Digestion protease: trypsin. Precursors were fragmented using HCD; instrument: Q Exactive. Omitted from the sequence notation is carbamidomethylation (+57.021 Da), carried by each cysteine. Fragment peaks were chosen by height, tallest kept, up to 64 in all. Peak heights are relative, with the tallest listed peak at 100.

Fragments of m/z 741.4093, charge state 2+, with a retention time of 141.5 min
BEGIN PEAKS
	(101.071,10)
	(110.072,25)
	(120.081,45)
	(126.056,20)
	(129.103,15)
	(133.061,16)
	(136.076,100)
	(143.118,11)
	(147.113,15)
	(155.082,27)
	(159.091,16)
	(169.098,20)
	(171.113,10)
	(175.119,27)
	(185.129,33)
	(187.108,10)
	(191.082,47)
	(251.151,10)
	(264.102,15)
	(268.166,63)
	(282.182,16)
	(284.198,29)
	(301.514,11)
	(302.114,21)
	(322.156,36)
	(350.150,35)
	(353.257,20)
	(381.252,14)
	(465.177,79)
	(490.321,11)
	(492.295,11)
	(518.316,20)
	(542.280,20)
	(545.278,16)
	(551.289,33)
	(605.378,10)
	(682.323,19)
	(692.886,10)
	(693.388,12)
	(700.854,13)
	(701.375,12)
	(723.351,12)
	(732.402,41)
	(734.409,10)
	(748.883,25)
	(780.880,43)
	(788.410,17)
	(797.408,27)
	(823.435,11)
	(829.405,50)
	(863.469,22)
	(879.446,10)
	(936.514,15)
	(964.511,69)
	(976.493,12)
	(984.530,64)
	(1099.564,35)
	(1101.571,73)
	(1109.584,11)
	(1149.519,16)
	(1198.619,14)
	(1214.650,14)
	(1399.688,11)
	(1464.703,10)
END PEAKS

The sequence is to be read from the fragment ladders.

The precursor appears at m/z 741.4093 with charge 2+; its neutral mass is 1480.804 Da.

y series (read from the C-terminus; start 19.018, water plus a proton):
y1 175.119: +156.101 = R
y? 492.295: +317.176 = a gap, left open
y? 605.378: +113.083 = L/I
y? 863.469: +258.091 = a gap consistent with E + E
y? 964.511: +101.042 = T
y? 1101.571: +137.060 = H
y? 1214.650: +113.079 = L/I
The last y ion falls 267.16 short of MH+, which corresponds to a gap, left open

The b ladder begins at 1.007 (a proton) and is read from the N-terminus:
b2 155.082: +154.075 = a gap consistent with G + P
b3 268.166: +113.084 = L/I
b4 381.252: +113.086 = L/I

Combined: {154.075}LLHT{258.091}L{317.176}R. These steps give only the mass of each gap. Mass does not tell L from I, so L stands for either.

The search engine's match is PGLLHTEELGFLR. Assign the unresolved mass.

154.075 = PG (calculated 154.074)
258.091 = EE (calculated 258.085)
317.176 = GFL (calculated 317.174)
Calculated mass 1480.804 Da; observed 1480.804 Da.

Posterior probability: 99%
Interpreted peaks: y_9 at 1101.571; y_8 at 964.511; b_3 at 268.166; immonium F at 120.081; parent-H2O++ at 732.402; y_9++ at 551.289; GLL internal at 284.198; b_2 at 155.082; y_1 at 175.119; immonium H at 110.072; y_7 at 863.469; y_9-H2O++ at 542.280; a_4 at 353.257; y_10 at 1214.650; b_4 at 381.252; y_12++ M+1 at 693.388; y_4 at 492.295; y_12++ at 692.886; y_5 at 605.378